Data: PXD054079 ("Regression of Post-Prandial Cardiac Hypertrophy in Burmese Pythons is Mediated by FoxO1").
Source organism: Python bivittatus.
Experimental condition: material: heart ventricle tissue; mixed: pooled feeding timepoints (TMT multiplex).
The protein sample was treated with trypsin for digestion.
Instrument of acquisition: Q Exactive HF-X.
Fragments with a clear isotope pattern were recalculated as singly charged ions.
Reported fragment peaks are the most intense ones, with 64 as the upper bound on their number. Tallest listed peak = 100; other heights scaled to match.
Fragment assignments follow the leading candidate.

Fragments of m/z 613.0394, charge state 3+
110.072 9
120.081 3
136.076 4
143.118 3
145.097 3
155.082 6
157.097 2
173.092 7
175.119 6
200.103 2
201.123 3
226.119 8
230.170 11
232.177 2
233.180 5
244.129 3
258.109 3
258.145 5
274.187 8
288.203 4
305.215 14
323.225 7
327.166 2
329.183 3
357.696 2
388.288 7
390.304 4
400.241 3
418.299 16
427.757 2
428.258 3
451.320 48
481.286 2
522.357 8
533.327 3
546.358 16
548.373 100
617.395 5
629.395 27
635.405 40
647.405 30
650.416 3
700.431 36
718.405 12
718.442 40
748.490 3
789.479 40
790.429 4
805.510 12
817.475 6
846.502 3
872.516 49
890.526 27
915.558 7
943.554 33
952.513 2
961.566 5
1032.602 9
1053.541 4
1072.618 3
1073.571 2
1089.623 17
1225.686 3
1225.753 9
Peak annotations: 548.373 y2 | 872.516 b6-H2O | 451.320 y1 | 789.479 b5 | 718.442 b4 | 635.405 y3 | 700.431 b4-H2O | 943.554 b7-H2O | 647.405 b3 | 890.526 b6 | 629.395 b3-H2O | 1089.623 b9 | 418.299 b1 | 546.358 b2 | 305.215 cleaved tag | 805.510 y5 | 1032.602 b8 | 226.119 int(TAA-H2O) | 173.092 int(TA) | 155.082 int(TA-H2O) | 258.145 int(GIS) | 617.395 y3-H2O | 961.566 b7 | 390.304 a1 | 748.490 y4 | 201.123 int(IS) | 244.129 int(TAA) | 145.097 int(TA-CO) | 329.183 int(AGIS) | 200.103 int(AAG)
Proposed sequence: [+304.2071]-IQTAATAAGISPK[+304.2071]
Estimated confidence: 99%
Next best: none
Modified residues: a TMTpro tag on the N-terminus and a TMTpro tag on K13
Formula: C69[13C]14H143N17[15N]4O24
Monoisotopic mass: 1836.0966 Da
Backbone bonds with an ion: 12 of 12
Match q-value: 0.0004
Protein: Methionine--tRNA ligase, mitochondrial (MARS2, A0A9F5J4B4)
Residues: 30-42
Protein's organism: Python bivittatus